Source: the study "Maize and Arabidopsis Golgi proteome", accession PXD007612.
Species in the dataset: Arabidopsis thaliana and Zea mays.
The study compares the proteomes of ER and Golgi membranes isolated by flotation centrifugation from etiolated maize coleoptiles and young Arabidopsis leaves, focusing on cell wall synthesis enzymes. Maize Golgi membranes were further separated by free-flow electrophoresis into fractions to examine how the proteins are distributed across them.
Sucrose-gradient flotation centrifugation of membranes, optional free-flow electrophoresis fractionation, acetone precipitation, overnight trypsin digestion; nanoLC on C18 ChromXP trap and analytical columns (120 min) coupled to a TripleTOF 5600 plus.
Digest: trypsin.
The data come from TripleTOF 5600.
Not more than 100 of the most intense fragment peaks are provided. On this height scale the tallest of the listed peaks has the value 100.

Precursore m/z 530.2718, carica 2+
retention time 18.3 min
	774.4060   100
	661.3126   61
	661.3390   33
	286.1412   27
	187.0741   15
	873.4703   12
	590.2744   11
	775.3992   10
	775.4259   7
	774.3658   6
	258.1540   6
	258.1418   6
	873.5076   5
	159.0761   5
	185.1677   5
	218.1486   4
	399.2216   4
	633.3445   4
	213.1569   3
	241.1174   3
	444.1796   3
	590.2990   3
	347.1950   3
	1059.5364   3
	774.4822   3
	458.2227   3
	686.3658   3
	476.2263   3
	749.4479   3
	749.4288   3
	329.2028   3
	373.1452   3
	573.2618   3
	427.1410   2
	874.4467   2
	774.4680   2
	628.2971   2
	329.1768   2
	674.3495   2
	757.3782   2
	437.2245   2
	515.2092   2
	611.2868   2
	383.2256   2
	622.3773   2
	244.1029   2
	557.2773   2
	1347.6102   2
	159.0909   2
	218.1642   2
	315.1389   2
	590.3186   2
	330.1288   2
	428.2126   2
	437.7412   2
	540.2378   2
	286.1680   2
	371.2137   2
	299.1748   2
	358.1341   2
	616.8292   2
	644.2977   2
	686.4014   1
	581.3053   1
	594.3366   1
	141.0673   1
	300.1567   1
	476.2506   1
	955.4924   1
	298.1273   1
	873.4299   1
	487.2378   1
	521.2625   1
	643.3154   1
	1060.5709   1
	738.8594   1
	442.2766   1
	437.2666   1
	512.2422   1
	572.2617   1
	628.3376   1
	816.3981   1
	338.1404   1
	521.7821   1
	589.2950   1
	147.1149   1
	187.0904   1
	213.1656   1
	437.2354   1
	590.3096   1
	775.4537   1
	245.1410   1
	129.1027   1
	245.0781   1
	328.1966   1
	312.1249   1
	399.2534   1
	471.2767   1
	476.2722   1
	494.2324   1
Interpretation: DAVLANEEAK
Assignment confidence: 99%
Share of listed intensity explained: 64%
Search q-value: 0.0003
Observed mass: 1058.529 Da
Peak identities: y1-H2O (129.10), y1 (147.11), a2 (159.08), internal VL-CO (185.17), b2 (187.07), internal VL (213.16), y2 (218.15), a3 (258.14), b3 (286.14), internal LAN (299.17), y3-H2O (329.18), internal EEA (330.13), y3 (347.20), b4 (399.22), internal LANE (428.21), y8++ (437.24), internal ANEE (444.18), y4-H2O (458.22), y4 (476.23), precursor-H2O++ (521.26), y5-H2O (572.26), y5-NH3 (573.26), y5 (590.27), y6-H2O (643.32), y6-NH3 (644.30), y6 (661.31), y7-NH3 (757.38), y7 (774.41), y7 13C (775.40), y8 (873.47), precursor (1059.54)